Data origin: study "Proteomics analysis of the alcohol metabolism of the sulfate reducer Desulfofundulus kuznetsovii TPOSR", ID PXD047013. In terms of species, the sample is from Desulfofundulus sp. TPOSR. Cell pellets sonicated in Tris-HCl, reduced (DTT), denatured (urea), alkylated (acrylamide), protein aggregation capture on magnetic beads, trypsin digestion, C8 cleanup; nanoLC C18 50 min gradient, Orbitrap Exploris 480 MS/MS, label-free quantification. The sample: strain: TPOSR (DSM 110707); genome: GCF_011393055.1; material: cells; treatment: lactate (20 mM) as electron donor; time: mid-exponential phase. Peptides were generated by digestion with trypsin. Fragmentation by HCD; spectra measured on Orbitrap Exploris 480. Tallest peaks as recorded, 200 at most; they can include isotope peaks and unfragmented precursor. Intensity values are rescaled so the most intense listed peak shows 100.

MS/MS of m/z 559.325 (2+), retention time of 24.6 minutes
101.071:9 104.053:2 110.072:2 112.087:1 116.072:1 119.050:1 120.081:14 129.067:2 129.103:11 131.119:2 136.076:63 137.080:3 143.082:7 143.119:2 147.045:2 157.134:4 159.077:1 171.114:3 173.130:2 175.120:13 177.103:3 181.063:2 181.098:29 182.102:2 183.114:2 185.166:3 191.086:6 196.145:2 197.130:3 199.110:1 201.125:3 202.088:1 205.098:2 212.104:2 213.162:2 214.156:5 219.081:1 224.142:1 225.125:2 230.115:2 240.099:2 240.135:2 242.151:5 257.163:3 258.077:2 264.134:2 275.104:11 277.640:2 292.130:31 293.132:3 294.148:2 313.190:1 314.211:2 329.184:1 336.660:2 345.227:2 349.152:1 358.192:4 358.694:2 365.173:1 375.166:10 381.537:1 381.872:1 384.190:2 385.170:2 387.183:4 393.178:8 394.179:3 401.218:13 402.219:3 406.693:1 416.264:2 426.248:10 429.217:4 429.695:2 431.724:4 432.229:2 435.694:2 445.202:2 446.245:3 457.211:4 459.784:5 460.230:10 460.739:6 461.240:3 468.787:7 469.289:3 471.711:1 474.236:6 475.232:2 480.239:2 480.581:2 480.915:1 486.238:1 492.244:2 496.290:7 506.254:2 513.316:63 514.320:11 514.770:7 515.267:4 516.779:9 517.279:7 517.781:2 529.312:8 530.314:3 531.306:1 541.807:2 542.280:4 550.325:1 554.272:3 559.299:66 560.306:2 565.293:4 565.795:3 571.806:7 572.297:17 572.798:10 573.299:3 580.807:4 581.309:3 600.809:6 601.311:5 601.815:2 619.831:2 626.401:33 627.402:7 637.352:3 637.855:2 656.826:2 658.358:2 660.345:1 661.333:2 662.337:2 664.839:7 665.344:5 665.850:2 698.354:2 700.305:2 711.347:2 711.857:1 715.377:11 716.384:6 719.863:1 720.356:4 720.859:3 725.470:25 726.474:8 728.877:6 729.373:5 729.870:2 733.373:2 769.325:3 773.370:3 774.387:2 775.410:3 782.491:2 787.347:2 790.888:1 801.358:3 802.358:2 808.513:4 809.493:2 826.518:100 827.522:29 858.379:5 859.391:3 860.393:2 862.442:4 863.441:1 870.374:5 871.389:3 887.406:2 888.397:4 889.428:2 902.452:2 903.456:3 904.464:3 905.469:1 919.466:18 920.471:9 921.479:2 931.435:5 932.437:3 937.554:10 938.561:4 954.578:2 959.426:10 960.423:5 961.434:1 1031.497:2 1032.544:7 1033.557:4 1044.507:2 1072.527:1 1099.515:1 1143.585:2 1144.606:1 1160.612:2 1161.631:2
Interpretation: YQTVIPAGIR [99%]
Mods: none
Monoisotopic mass: 1116.6291 Da
Share of listed intensity explained: 45%
Cleavages seen: 8 of 9
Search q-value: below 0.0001
Neutral mass: 1116.635 Da
Order taken from the database: G8-I9
Interpreted peaks:
* 101.071 = imm. Q
* 112.087 = imm. R-NH3
* 129.067 = int AG
* 136.076 = imm. Y
* 137.080 = imm. Y M+1
* 143.119 = int GI-CO
* 171.114 = int GI
* 173.130 = int TV-CO
* 175.120 = y1
* 183.114 = int TV-H2O
* 185.166 = int VI-CO
* 201.125 = int TV
* 212.104 = int QT-H2O
* 213.162 = int VI
* 230.115 = int QT
* 242.151 = int AGI
* 257.163 = y5²⁺
* 264.134 = a2
* 275.104 = b2-NH3
* 292.130 = b2
* 293.132 = b2 M+1
* 314.211 = int TVI
* 329.184 = int QTV
* 345.227 = y3
* 375.166 = b3-H2O
* 393.178 = b3
* 394.179 = b3 M+1
* 416.264 = y4
* 468.787 = y9-H2O²⁺
* 469.289 = y9-H2O²⁺ M+1
* 474.236 = b4-H2O
* 492.244 = b4
* 496.290 = y5-NH3
* 513.316 = y5
* 514.320 = y5 M+1
* 626.401 = y6
* 627.402 = y6 M+1
* 725.470 = y7
* 726.474 = y7 M+1
* 808.513 = y8-H2O
* 809.493 = y8-NH3
* 826.518 = y8
* 827.522 = y8 M+1
* 937.554 = y9-NH3
* 938.561 = y9-NH3 M+1
* 954.578 = y9